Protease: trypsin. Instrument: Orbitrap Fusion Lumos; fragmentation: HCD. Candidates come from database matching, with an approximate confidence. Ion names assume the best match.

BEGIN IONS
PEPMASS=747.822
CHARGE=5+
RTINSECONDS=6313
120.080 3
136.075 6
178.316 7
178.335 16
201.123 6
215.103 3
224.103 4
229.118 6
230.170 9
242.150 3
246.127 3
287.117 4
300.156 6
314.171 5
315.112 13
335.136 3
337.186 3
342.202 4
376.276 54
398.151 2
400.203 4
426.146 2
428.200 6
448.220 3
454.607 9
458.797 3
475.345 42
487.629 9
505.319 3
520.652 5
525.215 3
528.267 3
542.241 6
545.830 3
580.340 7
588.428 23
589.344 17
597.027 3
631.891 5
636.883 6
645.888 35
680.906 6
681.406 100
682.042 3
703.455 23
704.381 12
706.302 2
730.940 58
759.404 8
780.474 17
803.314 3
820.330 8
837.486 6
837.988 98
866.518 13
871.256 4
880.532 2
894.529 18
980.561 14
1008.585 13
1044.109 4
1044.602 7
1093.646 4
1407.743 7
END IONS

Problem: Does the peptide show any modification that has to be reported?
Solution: Affirmative: a TMT 6/10/11-plex tag on the N-terminus, a TMT 6/10/11-plex tag on K2, carbamidomethylation on C21 and a TMT 6/10/11-plex tag on K28.

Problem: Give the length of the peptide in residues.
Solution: The peptide is 28 residues long.

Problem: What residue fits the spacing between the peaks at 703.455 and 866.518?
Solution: The spacing comes out at 163.063. That corresponds to tyrosine (Y), residue mass 163.063.

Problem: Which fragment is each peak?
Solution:
- y1 +K[TMT6plex], 376.276
- y2 +V, 475.345
- y3 +L, 588.428
- y4 +D, 703.455
- y5 +Y, 866.518
- y6 +N, 980.561
- y7 +I, 1093.646
- y10 +PGC[Carbamidomethyl], 1407.743
- y10^2+, 704.381
- b4^2+, 458.797
- b6^2+ +SS, 545.830
- b7^2+ +S, 589.344
- b8^2+ +L, 645.888
- b9^2+ +A, 681.406
- b10^2+ +V, 730.940
- b11^2+ +V, 780.474
- b12^2+ +D, 837.988
- b13^2+ +L, 894.529
- b15^2+ +ID, 1008.585
- b16^2+ +A, 1044.109
- y11-H2O^2+, 759.404
- b7-H2O^2+, 580.340
- b8-H2O^2+, 636.883
- internal IS, 201.123
- internal VD, 215.103
- internal DL, 229.118
- internal IQ, 242.150
- internal IDA, 300.156
- internal VVD, 314.171
- internal PGC[Carbamidomethyl], 315.112
- internal DLI, 342.202
- internal PGC[Carbamidomethyl]IN, 542.241
- Y immonium, 136.075
- cleaved tag, 230.170
- b16^2+ 13C, 1044.602

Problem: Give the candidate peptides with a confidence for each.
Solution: [TMT6plex]-DK[TMT6plex]TISSSLAVVDLIDAIQPGC[Carbamidomethyl]INYDLVK[TMT6plex]
Confidence in the match: 0.99